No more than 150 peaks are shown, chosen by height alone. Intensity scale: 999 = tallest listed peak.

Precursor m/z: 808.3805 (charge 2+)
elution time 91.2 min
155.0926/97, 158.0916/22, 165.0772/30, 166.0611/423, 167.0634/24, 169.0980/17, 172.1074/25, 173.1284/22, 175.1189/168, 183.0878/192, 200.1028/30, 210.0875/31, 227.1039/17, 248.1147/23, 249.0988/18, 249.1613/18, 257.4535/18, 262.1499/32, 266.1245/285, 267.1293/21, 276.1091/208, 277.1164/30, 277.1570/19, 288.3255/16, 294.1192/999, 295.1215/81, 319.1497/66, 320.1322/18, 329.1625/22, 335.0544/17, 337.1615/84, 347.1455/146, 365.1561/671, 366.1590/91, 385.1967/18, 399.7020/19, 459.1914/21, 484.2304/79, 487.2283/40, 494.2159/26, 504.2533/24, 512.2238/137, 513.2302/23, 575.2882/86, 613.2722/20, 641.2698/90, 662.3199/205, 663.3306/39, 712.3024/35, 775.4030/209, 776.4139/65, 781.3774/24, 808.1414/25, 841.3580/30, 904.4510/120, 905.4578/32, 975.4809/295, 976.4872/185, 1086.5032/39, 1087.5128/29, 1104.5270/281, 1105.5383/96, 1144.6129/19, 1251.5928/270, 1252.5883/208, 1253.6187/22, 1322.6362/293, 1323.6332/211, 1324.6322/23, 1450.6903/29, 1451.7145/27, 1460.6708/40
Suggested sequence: [Formyl]-HQAFEAELSANQSR
Certainty: 90%
Modifications: formylation on the N-terminus; Calculated mass: 1614.7386 Da; Bonds covered: 12 of 13; Protein match: Spectrin alpha chain, non-erythrocytic 1 (Sptan1, P16546); Protein's organism: Mus musculus; Stretches of unproven order: N11-Q12
Peak assignments: 158.0916 = y1-NH3; 166.0611 = b1; 167.0634 = b1 isotope; 172.1074 = QA-CO internal; 175.1189 = y1; 200.1028 = QA internal; 262.1499 = y2; 266.1245 = a2; 267.1293 = a2 isotope; 276.1091 = b2-H2O; 277.1164 = FE internal; 294.1192 = b2; 295.1215 = b2 isotope; 337.1615 = a3; 347.1455 = b3-H2O; 365.1561 = b3; 366.1590 = b3 isotope; 484.2304 = a4; 487.2283 = y4-NH3; 494.2159 = b4-H2O; 504.2533 = y4; 512.2238 = b4; 513.2302 = b4 isotope; 575.2882 = y5; 613.2722 = a5; 641.2698 = b5; 662.3199 = y6; 712.3024 = b6; 775.4030 = y7; 904.4510 = y8; 905.4578 = y8 isotope; 975.4809 = y9; 976.4872 = y9 isotope; 1104.5270 = y10; 1105.5383 = y10 isotope; 1251.5928 = y11; 1252.5883 = y11 isotope; 1322.6362 = y12; 1323.6332 = y12 isotope; 1324.6322 = y12 2nd isotope; 1450.6903 = y13

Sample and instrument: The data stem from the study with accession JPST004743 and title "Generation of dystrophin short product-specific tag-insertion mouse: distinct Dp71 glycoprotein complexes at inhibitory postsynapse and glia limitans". Sample: Mus musculus. The study built a mouse with a hemagglutinin (HA) tag inserted specifically into the short dystrophin product Dp71, to follow native Dp71 expression in the brain. Anti-HA pull-downs were used to find Dp71 binding partners in synaptic and glial complexes. The one run deposited comes from the tag-insertion (transgenic) mouse. enzyme=trypsin. Mass spectrometer Q Exactive, fragmentation HCD.